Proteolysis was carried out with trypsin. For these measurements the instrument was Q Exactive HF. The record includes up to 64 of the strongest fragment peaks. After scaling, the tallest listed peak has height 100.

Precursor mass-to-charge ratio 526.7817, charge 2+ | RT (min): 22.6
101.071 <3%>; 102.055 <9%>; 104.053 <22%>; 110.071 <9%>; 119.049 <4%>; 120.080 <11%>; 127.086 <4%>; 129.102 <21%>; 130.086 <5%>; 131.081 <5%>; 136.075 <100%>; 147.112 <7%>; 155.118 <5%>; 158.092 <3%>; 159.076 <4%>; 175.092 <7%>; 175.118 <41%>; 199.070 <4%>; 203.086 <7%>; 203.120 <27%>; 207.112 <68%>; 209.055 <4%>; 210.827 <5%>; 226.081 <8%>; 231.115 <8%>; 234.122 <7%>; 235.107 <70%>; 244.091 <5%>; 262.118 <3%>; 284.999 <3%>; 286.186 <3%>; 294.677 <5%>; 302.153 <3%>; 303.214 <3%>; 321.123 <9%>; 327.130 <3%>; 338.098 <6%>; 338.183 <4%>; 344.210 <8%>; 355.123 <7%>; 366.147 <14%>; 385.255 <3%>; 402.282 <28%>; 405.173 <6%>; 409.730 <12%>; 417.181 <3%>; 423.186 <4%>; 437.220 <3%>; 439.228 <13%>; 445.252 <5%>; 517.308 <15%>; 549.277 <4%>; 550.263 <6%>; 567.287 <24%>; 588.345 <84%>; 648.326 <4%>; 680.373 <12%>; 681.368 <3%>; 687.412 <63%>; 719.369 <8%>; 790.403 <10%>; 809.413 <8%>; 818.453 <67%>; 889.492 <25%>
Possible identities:
#1 YAMVADVKR: 0.99
Modified residues: none; Mass error: +0.4 ppm; Residues whose order the peaks leave open: none
Peak assignments:
101.071 <3%> <unassigned>; 102.055 <9%> <unassigned>; 104.053 <22%> <imm. M>; 110.071 <9%> <unassigned>; 119.049 <4%> <unassigned>; 120.080 <11%> <unassigned>; 127.086 <4%> <unassigned>; 129.102 <21%> <unassigned>; 130.086 <5%> <unassigned>; 131.081 <5%> <unassigned>; 136.075 <100%> <imm. Y>; 147.112 <7%> <unassigned>; 155.118 <5%> <unassigned>; 158.092 <3%> <y1-NH3>; 159.076 <4%> <unassigned>; 175.092 <7%> <unassigned>; 175.118 <41%> <y1>; 199.070 <4%> <unassigned>; 203.086 <7%> <int(AM)>; 203.120 <27%> <int(MV-CO)>; 207.112 <68%> <a2>; 209.055 <4%> <unassigned>; 210.827 <5%> <unassigned>; 226.081 <8%> <unassigned>; 231.115 <8%> <int(MV)>; 234.122 <7%> <unassigned>; 235.107 <70%> <b2>; 244.091 <5%> <unassigned>; 262.118 <3%> <unassigned>; 284.999 <3%> <unassigned>; 286.186 <3%> <y2-NH3>; 294.677 <5%> <y5 2+>; 302.153 <3%> <int(AMV)>; 303.214 <3%> <y2>; 321.123 <9%> <unassigned>; 327.130 <3%> <unassigned>; 338.098 <6%> <unassigned>; 338.183 <4%> <unassigned>; 344.210 <8%> <y6 2+>; 355.123 <7%> <unassigned>; 366.147 <14%> <b3>; 385.255 <3%> <y3-NH3>; 402.282 <28%> <y3>; 405.173 <6%> <unassigned>; 409.730 <12%> <y7 2+>; 417.181 <3%> <int(MVAD)>; 423.186 <4%> <unassigned>; 437.220 <3%> <unassigned>; 439.228 <13%> <unassigned>; 445.252 <5%> <y8 2+>; 517.308 <15%> <y4>; 549.277 <4%> <unassigned>; 550.263 <6%> <unassigned>; 567.287 <24%> <unassigned>; 588.345 <84%> <y5>; 648.326 <4%> <unassigned>; 680.373 <12%> <unassigned>; 681.368 <3%> <unassigned>; 687.412 <63%> <y6>; 719.369 <8%> <unassigned>; 790.403 <10%> <unassigned>; 809.413 <8%> <unassigned>; 818.453 <67%> <y7>; 889.492 <25%> <y8>